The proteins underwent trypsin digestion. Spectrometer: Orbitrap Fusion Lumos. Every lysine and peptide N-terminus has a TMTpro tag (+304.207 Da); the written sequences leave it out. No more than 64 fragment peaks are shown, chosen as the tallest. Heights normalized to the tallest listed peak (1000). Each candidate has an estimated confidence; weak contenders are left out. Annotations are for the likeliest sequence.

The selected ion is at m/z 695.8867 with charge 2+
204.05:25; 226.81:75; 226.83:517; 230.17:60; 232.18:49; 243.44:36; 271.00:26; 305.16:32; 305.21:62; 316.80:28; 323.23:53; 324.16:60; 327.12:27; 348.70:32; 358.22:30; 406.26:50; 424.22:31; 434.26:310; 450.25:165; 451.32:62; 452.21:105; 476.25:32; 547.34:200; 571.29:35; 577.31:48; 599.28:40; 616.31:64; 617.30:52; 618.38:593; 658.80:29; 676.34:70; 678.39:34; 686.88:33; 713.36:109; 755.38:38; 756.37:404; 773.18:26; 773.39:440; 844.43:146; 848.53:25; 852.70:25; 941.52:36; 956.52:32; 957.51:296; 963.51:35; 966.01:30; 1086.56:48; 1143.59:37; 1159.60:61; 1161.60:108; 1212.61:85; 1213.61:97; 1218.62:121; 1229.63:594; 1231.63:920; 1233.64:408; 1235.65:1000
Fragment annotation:
  450.25 y(3) +QFR
  676.34 y(5) +PE
  773.39 y(6) +P
  844.43 y(7) +A
  957.51 y(8) +L
  434.26 b(1) +E
  547.34 b(2) +L
  618.38 b(3) +A
  941.52 b(6) +PPE
  305.16 y(2)-NH3
  755.38 y(6)-H2O
  756.37 y(6)-NH3
  406.26 a(1)
  686.88 prec-H2O^2+
  324.16 internal-PPE
  452.21 internal-PPEQ
  599.28 internal-PPEQF
  305.21 whole tag
Assignment: ELAPPEQFR
Assignment confidence: high
Mods: only the fixed ones | Monoisotopic mass: 1389.7577 Da | Error: +0.8 ppm | Bond coverage: 5 of 8 | Precursor neutral mass: 1389.759 Da | Order not fixed by the main ion series: P5-E6, Q7-R9